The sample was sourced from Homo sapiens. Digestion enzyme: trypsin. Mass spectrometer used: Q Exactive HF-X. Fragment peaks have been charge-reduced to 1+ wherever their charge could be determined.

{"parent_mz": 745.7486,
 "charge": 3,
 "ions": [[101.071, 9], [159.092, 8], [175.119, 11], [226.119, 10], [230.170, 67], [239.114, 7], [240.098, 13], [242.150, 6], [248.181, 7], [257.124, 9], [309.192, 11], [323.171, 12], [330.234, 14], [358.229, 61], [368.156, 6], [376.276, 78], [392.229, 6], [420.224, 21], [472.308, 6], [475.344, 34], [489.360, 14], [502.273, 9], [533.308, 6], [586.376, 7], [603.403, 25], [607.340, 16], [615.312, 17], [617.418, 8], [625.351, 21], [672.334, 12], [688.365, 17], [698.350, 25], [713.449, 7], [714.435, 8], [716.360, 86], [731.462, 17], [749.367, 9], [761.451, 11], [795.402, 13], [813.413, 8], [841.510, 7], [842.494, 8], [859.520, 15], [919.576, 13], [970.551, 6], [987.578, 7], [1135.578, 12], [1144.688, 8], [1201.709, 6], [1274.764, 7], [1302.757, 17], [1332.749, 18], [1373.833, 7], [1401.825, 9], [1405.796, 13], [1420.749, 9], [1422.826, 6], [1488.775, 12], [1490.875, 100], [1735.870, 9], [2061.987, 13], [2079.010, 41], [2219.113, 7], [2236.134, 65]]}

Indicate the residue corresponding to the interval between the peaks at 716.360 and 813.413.
Between the peaks lies a gap of 97.053, matching proline (P), for which the residue mass is 97.053.

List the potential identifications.
[+229.1629]-QPC[+57.0215]TPPPQLQQQQVK[+229.1629], probability 99%

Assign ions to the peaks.
y1 376.276 | y2 475.344 | y3 603.403 | y4 731.462 | y5 859.520 | y6 987.578 | y10 1422.826 | b1 358.229 | b3 615.312 | b4 716.360 | b5 813.413 | b8 1135.578 | y3-NH3 586.376 | y4-H2O 713.449 | y4-NH3 714.435 | y5-NH3 842.494 | y6-NH3 970.551 | y10-NH3 1405.796 | b4-H2O 698.350 | b5-H2O 795.402 | a1 330.234 | a4 688.365 | internal-PQ 226.119 | internal-QL 242.150 | internal-QQ 257.124 | internal-PPQ 323.171 | internal-PPPQ 420.224 | internal-PPPQL 533.308 | immonium Q 101.071 | whole tag 230.170

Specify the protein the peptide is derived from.
Cornifin-B (SPRR1B, P22528), residues 8 to 22.